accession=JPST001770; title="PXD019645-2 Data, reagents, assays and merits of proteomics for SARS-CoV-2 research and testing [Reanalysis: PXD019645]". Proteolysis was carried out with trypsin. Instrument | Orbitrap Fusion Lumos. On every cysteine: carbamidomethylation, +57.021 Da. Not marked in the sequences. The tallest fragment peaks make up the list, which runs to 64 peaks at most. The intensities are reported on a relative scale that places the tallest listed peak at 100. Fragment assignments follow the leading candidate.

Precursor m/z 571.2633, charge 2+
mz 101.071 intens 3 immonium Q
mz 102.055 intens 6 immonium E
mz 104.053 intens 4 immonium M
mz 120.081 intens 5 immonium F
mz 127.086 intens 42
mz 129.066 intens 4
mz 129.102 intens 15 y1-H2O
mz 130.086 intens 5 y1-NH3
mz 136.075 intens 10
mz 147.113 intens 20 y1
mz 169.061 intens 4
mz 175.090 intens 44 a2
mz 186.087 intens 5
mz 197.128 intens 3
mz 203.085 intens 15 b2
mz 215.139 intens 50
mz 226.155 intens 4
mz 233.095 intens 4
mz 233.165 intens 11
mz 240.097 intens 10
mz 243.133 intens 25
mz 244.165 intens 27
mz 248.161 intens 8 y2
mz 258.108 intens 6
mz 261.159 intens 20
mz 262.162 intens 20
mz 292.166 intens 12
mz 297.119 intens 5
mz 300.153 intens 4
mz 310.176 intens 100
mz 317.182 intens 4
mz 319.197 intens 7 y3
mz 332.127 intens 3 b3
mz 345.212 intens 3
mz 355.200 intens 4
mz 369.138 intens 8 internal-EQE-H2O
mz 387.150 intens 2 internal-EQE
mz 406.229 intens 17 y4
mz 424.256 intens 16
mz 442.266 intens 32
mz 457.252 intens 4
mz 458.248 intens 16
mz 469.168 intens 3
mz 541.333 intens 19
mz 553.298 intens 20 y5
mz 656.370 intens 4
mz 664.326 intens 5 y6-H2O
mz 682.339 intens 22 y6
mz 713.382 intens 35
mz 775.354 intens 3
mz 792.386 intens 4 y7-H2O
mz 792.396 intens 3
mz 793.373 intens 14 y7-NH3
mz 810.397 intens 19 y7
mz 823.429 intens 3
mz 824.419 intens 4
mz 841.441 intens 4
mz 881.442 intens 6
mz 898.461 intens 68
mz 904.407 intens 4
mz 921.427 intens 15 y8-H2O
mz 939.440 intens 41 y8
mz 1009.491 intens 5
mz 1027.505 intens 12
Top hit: AMEQEFSATK, firm, 99%
Error: -0.1 ppm
Share of listed intensity explained: 33%
Bond coverage: 8 of 9
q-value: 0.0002